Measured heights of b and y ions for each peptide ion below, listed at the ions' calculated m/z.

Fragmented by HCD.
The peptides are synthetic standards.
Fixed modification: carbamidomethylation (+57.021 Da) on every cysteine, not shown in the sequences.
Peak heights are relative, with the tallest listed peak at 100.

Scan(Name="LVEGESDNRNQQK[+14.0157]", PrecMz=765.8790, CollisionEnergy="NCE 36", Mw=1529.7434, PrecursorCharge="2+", moz=[161.128, 213.160, 289.187, 342.202, 399.224, 401.220, 417.246, 458.733, 502.249, 531.289, 566.771, 595.281, 659.803, 687.390, 709.337, 730.325, 801.433, 916.460, 1000.469, 1003.492, 1114.512, 1132.534, 1189.556, 1242.571, 1318.598, 1370.630, 1417.667], h=[32, 72, 18, 9, 8, 44, 7, 3, 29, 13, 6, 69, 100, 2, 62, 3, 57, 15, 3, 39, 8, 13, 58, 10, 80, 10, 6], assignment=["y1", "b2", "y2", "b3", "b4", "y6²⁺", "y3", "y7²⁺", "y8²⁺", "y4", "y9²⁺", "y10²⁺", "y11²⁺", "y5", "y12²⁺", "b7", "y6", "y7", "b9", "y8", "b10", "y9", "y10", "b11", "y11", "b12", "y12"])

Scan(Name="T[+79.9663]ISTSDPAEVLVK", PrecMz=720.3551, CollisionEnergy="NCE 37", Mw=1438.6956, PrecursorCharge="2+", moz=[147.113, 246.181, 295.105, 359.265, 378.237, 458.334, 587.376, 658.413, 755.466, 870.493, 957.525, 1058.573, 1145.605], h=[49, 42, 7, 34, 7, 28, 9, 6, 100, 21, 38, 12, 22], assignment=["y1", "y2", "b2", "y3", "y7²⁺", "y4", "y5", "y6", "y7", "y8", "y9", "y10", "y11"])

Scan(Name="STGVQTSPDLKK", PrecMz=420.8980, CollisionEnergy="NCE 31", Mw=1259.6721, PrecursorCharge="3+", moz=[147.113, 189.087, 194.650, 246.108, 275.208, 300.689, 344.205, 345.177, 388.292, 458.759, 473.235, 503.319, 508.293, 536.803, 557.791, 574.283, 587.327, 600.372, 687.404, 788.451, 916.510], h=[25, 38, 2, 5, 25, 32, 7, 9, 28, 7, 4, 14, 5, 11, 4, 2, 6, 100, 32, 46, 14], assignment=["y1", "b2", "y3²⁺", "b3", "y2", "y5²⁺", "y6²⁺", "b4", "y3", "y8²⁺", "b5", "y4", "y9²⁺", "y10²⁺", "b11²⁺", "b6", "y11²⁺", "y5", "y6", "y7", "y8"])

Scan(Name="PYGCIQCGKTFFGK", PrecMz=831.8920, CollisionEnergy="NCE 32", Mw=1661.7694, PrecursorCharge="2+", moz=[147.113, 204.134, 261.123, 318.145, 351.203, 478.175, 498.271, 591.260, 599.319, 701.834, 719.318, 783.366, 784.435, 879.349, 944.466, 1064.465, 1072.524, 1165.513, 1185.609, 1312.581, 1345.639, 1402.661], h=[73, 100, 84, 67, 88, 95, 50, 30, 61, 56, 34, 91, 54, 20, 84, 20, 62, 18, 39, 20, 19, 90], assignment=["y1", "y2", "b2", "b3", "y3", "b4", "y4", "b5", "y5", "y12²⁺", "b6", "y13²⁺", "y7", "b7", "y8", "b9", "y9", "b10", "y10", "b11", "y11", "y12"])

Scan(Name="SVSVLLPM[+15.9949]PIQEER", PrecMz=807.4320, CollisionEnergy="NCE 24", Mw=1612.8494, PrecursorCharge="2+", moz=[175.119, 187.108, 274.140, 304.162, 373.208, 486.292, 508.247, 564.790, 599.376, 670.866, 714.382, 771.400, 843.464, 918.435, 1015.488, 1128.572, 1241.656], h=[2, 2, 3, 2, 8, 16, 11, 5, 7, 2, 2, 7, 4, 2, 100, 15, 10], assignment=["y1", "b2", "b3", "y2", "b4", "b5", "y8²⁺", "y9²⁺", "b6", "y11²⁺", "y12²⁺", "y6", "b8", "y7", "y8", "y9", "y10"])

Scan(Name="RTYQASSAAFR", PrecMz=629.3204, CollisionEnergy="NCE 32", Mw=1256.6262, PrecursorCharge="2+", moz=[175.119, 258.156, 310.661, 322.187, 354.177, 393.224, 421.219, 433.212, 464.262, 468.730, 549.278, 551.294, 620.315, 638.326, 707.347, 709.363, 794.379, 837.421, 865.416, 936.453, 1000.485, 1083.522, 1101.532], h=[95, 5, 3, 7, 2, 7, 5, 3, 5, 3, 8, 7, 100, 15, 7, 20, 10, 23, 23, 41, 21, 26, 38], assignment=["y1", "b2", "b5²⁺", "y2", "b6²⁺", "y3", "b3", "b8²⁺", "y4", "b9²⁺", "b4", "y5", "b5", "y6", "b6", "y7", "b7", "y8", "b8", "b9", "y9", "b10", "y10"])